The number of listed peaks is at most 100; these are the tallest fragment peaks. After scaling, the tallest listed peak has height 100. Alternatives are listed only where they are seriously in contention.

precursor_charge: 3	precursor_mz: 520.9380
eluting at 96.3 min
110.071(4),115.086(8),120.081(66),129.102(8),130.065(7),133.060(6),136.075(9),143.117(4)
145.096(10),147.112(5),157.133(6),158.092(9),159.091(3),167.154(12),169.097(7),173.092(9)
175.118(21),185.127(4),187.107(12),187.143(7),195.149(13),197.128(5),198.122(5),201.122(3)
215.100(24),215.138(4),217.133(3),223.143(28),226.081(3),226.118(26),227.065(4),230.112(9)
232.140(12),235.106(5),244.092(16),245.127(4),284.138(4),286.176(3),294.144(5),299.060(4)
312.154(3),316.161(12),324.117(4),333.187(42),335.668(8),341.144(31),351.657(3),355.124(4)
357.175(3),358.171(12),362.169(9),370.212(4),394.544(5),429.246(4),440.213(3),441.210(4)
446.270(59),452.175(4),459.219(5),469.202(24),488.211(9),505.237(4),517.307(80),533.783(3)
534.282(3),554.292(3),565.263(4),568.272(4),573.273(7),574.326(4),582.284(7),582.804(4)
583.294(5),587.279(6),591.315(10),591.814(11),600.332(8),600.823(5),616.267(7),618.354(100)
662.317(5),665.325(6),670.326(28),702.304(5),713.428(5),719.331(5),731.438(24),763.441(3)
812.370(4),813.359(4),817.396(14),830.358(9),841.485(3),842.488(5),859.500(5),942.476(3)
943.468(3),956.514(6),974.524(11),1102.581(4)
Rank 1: VDFPQDQLTALTGR, firm, 99%
Modifications: none; Theoretical neutral mass: 1559.7944 Da; Mass error: -1.4 ppm; Bonds covered: 12 of 13; Species: Homo sapiens; Precursor neutral mass: 1559.792 Da; Order taken from the database: V1-D2
Ion assignments: F immonium = 120.081; TA-CO internal = 145.096; AL-CO internal = 157.133; y(1)-NH3 = 158.092; TA internal = 173.092; y(1) = 175.118; AL internal = 185.127; a(2) = 187.107; LT-CO internal = 187.143; LT-H2O internal = 197.128; PQ-CO internal = 198.122; b(2) = 215.100; LT internal = 215.138; FP-CO internal = 217.133; PQ internal = 226.118; y(2) = 232.140; QD internal = 244.092; FP internal = 245.127; LTA internal = 286.176; y(3)-NH3 = 316.161; y(3) = 333.187; PQD internal = 341.144; DQL internal = 357.175; b(3) = 362.169; y(4)-NH3 = 429.246; b(4)-H2O = 441.210; y(4) = 446.270; b(4) = 459.219; PQDQ internal = 469.202; DFPQ internal = 488.211; y(5) = 517.307; PQDQL internal = 582.284; b(5) = 587.279; y(11)-H2O 2+ = 591.315; y(11)-H2O 2+ isotope = 591.814; y(6) = 618.354; b(6) = 702.304; y(7)-H2O = 713.428; y(7) = 731.438; b(7) = 830.358; y(8)-H2O = 841.485; y(8) = 859.500; y(9)-H2O = 956.514; y(9) = 974.524; y(10) = 1102.581

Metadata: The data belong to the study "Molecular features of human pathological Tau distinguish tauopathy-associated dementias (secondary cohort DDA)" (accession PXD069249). The biological source of the sample is Homo sapiens. The sample: material: brain tissue, Brodmann area 39; extract: sarkosyl-insoluble fraction; clinical group: progressive supranuclear palsy. The sample was digested using trypsin. Instrument used: Q Exactive HF. Fragmentation used: HCD.